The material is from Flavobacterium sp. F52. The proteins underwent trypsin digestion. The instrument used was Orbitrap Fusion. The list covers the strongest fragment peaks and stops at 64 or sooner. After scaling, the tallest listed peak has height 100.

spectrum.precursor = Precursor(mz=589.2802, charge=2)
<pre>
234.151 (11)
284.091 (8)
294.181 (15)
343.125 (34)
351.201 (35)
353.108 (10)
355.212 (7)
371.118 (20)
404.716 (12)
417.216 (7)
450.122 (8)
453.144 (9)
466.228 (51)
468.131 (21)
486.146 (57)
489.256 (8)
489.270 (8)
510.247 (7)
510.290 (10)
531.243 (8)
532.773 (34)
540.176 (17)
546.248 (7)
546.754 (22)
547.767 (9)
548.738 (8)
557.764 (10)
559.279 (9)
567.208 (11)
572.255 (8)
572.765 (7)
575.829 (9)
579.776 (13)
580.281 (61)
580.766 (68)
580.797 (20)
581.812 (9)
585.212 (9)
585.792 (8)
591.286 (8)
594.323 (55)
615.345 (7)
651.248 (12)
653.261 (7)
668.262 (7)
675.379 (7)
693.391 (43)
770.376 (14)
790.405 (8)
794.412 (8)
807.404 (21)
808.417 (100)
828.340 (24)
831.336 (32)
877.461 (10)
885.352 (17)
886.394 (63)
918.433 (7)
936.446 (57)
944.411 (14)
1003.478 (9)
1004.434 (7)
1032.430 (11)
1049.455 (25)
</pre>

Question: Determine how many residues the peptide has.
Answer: Peptide length = 9 residues.

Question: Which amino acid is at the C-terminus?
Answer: The residue is lysine (K).

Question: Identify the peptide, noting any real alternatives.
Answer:
#1 KYSC(cam)EYISK	99%

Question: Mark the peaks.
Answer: 510.290: y4, 886.394: y7, 1049.455: y8, 668.262: b5, 831.336: b6, 944.411: b7, 1032.430: y8-NH3, 651.248: b5-NH3, 351.201: a3, 580.281: precursor-H2O(2+), 580.766: precursor-NH3(2+), 453.144: int C(cam)EY, 540.176: int YSC(cam)E